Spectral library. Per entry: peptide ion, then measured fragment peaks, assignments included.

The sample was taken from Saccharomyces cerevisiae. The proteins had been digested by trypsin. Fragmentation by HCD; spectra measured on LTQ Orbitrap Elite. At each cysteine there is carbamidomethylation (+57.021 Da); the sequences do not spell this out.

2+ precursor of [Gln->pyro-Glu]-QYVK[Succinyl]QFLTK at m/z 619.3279
120.781[183]
163.082[202]
184.097[467]
226.848[206]
237.896[175]
248.160[451] "y2"
252.890[188]
256.456[205]
277.351[210]
306.423[191]
311.497[187]
343.424[204]
359.959[208]
361.243[363] "y3"
482.279[473] "y7++"
508.316[340] "y4"
509.631[439]
509.968[352]
604.363[484]
636.370[519] "y5"
742.803[238]
763.946[999]
864.491[477] "y6"
890.453[249]
1048.675[220]
1177.272[221]
1188.367[232]
How sure: 0.99

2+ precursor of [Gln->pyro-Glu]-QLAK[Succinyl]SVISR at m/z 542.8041
126.806[17]
141.757[18]
158.210[17]
169.134[31]
173.129[35] "int(IS-CO)"
175.120[56] "y1"
179.234[17]
182.170[18]
183.112[19] "int(IS-H2O)"
184.097[379]
197.129[60] "a2"
201.123[52] "int(IS)"
224.235[16]
225.124[30] "b2"
244.921[16]
245.124[18] "y2-NH3"
246.182[21]
246.483[17]
262.151[277] "y2"
267.873[20]
277.006[21]
296.163[43] "b3"
298.145[33]
300.158[52] "int(AK[Succinyl])"
301.856[18]
313.189[82]
375.236[317] "y3"
380.739[19]
395.228[139] "y6++"
412.732[22]
420.504[20]
421.743[55] "y7-H2O++"
424.260[17]
430.746[209] "y7++"
442.970[22]
474.304[183] "y4"
492.795[73]
498.870[19]
506.265[33] "b4-H2O"
524.272[204] "b4"
533.799[58] "parent-H2O++"
538.693[19]
547.958[18]
561.336[999] "y5"
573.586[17]
593.293[99] "b5-H2O"
611.308[55] "b5"
630.897[19]
648.017[18]
674.916[24]
692.366[64] "b6-H2O"
752.776[19]
771.441[39] "y6-H2O"
777.428[19]
789.447[172] "y6"
860.479[85] "y7"
884.982[25]
885.476[31]
886.502[33]
922.502[18]
997.929[23]
1044.118[30]
How sure: 0.99

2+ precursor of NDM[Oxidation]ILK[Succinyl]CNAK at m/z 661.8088
121.214[78]
131.147[90]
157.740[84]
167.518[81]
168.248[82]
176.486[80]
197.030[77]
230.079[228] "b2"
236.093[94]
244.325[100]
245.413[89]
309.360[112]
337.736[99]
359.105[104] "b3-H2O"
360.087[109] "b3-NH3"
377.113[674] "b3"
430.381[87]
473.794[93]
490.201[214] "b4"
492.220[424] "y4"
521.561[98]
547.280[101] "y8++"
588.753[103] "b9++"
603.287[95] "b5"
609.789[154]
611.810[153]
613.601[106]
621.803[105]
629.814[325]
652.802[100] "parent-H2O++"
655.817[98]
720.333[535] "y5"
721.349[171]
736.914[106]
833.417[999] "y6"
834.434[229]
938.391[106]
946.502[478] "y7"
947.523[260]
1058.436[113]
1093.559[171] "y8"
1174.581[101]
1318.944[162]
How sure: 0.95